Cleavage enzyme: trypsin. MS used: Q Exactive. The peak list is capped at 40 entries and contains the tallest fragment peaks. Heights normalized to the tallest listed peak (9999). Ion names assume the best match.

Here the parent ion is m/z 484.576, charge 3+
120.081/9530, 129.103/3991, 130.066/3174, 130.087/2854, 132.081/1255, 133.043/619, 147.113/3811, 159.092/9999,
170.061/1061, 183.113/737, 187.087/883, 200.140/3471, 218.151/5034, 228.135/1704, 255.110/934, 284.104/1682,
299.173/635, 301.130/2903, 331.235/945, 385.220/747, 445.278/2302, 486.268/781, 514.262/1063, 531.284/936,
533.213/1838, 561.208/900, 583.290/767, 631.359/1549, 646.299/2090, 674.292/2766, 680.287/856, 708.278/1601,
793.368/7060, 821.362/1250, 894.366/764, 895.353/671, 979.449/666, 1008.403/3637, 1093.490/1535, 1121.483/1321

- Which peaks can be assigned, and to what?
  147.113 = y1 | 218.151 = y2 | 331.235 = y3 | 445.278 = y4 | 631.359 = y5 | 385.220 = b3 | 514.262 = b4 | 674.292 = b5 | 821.362 = b6 | 1121.483 = b8 | 129.103 = y1-H2O | 130.087 = y1-NH3 | 200.140 = y2-H2O | 486.268 = a4 | 646.299 = a5 | 793.368 = a6 | 1093.490 = a8 | 228.135 = int. NI | 299.173 = int. NIA | 301.130 = int. WN | 561.208 = int. DREC(cam) | 120.081 = imm F | 133.043 = imm C(cam) | 159.092 = imm W

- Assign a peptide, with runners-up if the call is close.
  LDREC(cam)FWNIAK
ID confidence: 0.99

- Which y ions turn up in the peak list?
  y1, y2, y3, y4 and y5.

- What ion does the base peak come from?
  Peak m/z 159.092 -> imm W: the immonium ion of tryptophan.

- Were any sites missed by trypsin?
  It contains 1, located after R3.